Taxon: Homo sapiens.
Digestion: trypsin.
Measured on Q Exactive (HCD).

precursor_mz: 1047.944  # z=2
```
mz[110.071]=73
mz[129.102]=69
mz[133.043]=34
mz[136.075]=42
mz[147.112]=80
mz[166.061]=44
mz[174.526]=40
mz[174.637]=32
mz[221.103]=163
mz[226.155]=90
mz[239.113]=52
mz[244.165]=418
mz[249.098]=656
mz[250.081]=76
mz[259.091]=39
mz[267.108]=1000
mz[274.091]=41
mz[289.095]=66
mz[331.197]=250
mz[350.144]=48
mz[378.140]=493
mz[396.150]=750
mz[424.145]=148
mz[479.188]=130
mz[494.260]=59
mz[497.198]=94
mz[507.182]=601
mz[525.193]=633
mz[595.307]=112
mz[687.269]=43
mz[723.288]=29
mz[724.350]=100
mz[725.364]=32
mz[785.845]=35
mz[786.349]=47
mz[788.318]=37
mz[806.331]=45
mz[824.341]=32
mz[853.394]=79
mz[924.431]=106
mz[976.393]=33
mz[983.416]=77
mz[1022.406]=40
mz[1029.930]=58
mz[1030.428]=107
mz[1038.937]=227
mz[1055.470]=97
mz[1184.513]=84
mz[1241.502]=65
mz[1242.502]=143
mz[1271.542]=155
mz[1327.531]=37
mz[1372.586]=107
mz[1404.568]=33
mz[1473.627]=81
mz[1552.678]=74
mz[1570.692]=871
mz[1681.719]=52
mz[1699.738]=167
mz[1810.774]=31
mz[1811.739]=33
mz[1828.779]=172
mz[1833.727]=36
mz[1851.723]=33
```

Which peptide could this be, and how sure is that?
EHEEPTTSEMAEETYSPK
Certainty: very high, 99%
Competing matches: -

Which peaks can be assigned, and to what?
immonium H	110.071
y1-18	129.102
immonium Y	136.075
y1	147.112
y2-18	226.155
a2	239.113
y2	244.165
b2-18	249.098
int EE	259.091
b2	267.108
y3	331.197
b3-18	378.140
b3	396.150
y4	494.260
a4	497.198
b4-18	507.182
b4	525.193
y5	595.307
b6	723.288
y6	724.350
y14(2+)	785.845
y14(2+) 13C	786.349
b7-18	806.331
b7	824.341
y7	853.394
y8	924.431
y17(2+)	983.416
b9-18	1022.406
precursor-18(2+)	1038.937
y9	1055.470
y10	1184.513
b11	1242.502
y11	1271.542
y12	1372.586
y13	1473.627
y14-18	1552.678
y14	1570.692
y15-18	1681.719
y15	1699.738
y16-18	1810.774
y16-17	1811.739
y16	1828.779
b16	1851.723

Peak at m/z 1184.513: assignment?
You are looking at y10 at m/z 1184.513, which corresponds to the last 10 residues (EMAEETYSPK), charge 1+.

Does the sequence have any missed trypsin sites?
Missed sites: 0.